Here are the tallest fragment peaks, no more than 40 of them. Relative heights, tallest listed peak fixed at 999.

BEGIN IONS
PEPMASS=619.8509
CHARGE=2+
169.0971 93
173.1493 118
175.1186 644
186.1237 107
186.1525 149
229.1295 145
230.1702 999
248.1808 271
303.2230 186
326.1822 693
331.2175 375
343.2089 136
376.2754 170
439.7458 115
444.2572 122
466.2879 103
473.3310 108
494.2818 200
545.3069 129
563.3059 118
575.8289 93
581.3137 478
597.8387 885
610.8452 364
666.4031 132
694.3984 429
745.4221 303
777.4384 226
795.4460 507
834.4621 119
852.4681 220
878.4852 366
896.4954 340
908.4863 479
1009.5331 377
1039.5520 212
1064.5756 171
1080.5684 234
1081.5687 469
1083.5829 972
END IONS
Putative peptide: (tmt)-TYSLTTPAR
P(correct): 99%
Other candidates: nothing close
Modified residues: a TMT 6/10/11-plex tag on the N-terminus | Elemental formula: C52[13C]4H92N13[15N]O17 | Precursor mass error: +0.2 ppm | Share of listed intensity explained: 63% | Backbone bonds with an ion: 7 of 8 | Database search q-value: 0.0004 | Measured neutral mass: 1237.687 Da
Identified fragments: internal PA = 169.0971, y1+ = 175.1186, y2-NH3+ = 229.1295, intact tag = 230.1702, a1+ = 303.2230, y3-NH3+ = 326.1822, b1+ = 331.2175, y3+ = 343.2089, y4+ = 444.2572, a2+ = 466.2879, b2+ = 494.2818, y5+ = 545.3069, b3-H2O+ = 563.3059, b3+ = 581.3137, precursor-H2O++ = 610.8452, a4+ = 666.4031, b4+ = 694.3984, y7+ = 745.4221, b5-H2O+ = 777.4384, b5+ = 795.4460, b6-H2O+ = 878.4852, b6+ = 896.4954, y8+ = 908.4863, b8+ = 1064.5756

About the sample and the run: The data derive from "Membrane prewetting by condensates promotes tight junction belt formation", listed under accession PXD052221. In terms of species, the sample is from Canis lupus familiaris. Conditions of this sample: strain: MDCK-II. The digesting enzyme was trypsin. MS/MS acquired on Orbitrap Fusion Lumos.